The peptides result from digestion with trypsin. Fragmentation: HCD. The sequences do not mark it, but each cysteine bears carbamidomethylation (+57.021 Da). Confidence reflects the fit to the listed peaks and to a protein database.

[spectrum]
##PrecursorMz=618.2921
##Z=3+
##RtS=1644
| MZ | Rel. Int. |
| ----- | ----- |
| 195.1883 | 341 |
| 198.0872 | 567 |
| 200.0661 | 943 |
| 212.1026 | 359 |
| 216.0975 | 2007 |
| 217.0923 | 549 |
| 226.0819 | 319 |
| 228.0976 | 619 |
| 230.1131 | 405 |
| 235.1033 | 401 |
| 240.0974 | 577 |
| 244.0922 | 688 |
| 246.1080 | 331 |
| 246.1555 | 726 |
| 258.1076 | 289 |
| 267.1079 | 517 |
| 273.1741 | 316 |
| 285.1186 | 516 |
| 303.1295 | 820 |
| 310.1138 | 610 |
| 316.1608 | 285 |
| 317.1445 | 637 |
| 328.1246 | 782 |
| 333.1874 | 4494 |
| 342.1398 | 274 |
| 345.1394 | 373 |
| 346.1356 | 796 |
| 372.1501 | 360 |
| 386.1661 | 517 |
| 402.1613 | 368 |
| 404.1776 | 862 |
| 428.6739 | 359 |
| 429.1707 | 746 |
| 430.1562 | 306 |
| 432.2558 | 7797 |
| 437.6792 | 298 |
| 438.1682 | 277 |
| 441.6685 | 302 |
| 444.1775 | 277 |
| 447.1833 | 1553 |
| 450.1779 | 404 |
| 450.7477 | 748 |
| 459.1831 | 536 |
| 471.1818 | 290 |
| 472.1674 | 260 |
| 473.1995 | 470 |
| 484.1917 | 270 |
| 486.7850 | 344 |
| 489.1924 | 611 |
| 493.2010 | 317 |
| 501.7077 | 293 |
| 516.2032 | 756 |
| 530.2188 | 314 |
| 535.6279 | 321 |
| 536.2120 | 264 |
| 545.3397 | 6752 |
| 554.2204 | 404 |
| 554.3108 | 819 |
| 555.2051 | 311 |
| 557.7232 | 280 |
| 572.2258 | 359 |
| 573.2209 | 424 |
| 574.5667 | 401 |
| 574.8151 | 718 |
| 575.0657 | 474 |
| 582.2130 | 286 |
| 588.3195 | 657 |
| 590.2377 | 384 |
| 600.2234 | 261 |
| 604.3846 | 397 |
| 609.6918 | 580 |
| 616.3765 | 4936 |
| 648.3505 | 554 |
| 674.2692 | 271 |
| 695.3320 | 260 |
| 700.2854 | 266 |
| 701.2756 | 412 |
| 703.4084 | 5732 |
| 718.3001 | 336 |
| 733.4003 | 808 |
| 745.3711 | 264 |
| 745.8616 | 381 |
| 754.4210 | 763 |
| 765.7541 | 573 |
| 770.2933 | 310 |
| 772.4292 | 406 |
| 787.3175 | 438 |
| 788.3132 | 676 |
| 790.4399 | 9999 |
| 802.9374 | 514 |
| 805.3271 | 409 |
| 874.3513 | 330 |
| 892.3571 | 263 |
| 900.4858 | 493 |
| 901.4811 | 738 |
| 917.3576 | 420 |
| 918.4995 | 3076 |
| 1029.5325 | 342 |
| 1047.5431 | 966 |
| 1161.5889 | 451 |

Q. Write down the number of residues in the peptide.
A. Number of residues: 18.

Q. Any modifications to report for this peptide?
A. Modified: yes (carbamylation on the N-terminus).

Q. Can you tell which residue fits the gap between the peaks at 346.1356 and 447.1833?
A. Here the gap is 101.0477, a match for threonine (T) with its residue mass of 101.0477.

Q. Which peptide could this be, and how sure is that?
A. {"[+43.0058]-SSQTSGTNEQSSAIVSAR": "secure, 99%"}

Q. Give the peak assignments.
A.
int SQ-H2O 198.0872
b2-H2O+ 200.0661
int QT-H2O 212.1026
int SQ 216.0975
int NE-H2O 226.0819
int TSG-H2O 228.0976
int QT 230.1131
int EQ-H2O 240.0974
int NE 244.0922
int TSG 246.1080
y2+ 246.1555
int EQ 258.1076
y5++ 273.1741
int QSS-H2O 285.1186
int QSS 303.1295
y3-NH3+ 316.1608
int SQT 317.1445
b3-H2O+ 328.1246
y3+ 333.1874
int TNE 345.1394
b3+ 346.1356
int NEQ 372.1501
int GTNE 402.1613
int SQTS 404.1776
b4-H2O+ 429.1707
b4-NH3+ 430.1562
y4+ 432.2558
b4+ 447.1833
y9-H2O++ 450.7477
int NEQS 459.1831
int TNEQ 473.1995
b5-H2O+ 516.2032
y5+ 545.3397
b6-H2O+ 573.2209
y6+ 616.3765
b7-H2O+ 674.2692
y14-NH3++ 695.3320
y7+ 703.4084
y15-H2O++ 745.3711
y15-NH3++ 745.8616
y8-H2O+ 772.4292
b8-H2O+ 788.3132
y8+ 790.4399
y9-H2O+ 900.4858
b9-H2O+ 917.3576
y9+ 918.4995
y10-H2O+ 1029.5325
y10+ 1047.5431
y11+ 1161.5889

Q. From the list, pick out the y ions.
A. y2, y3, y4, y5, y6, y7, y8, y9, y10 and y11.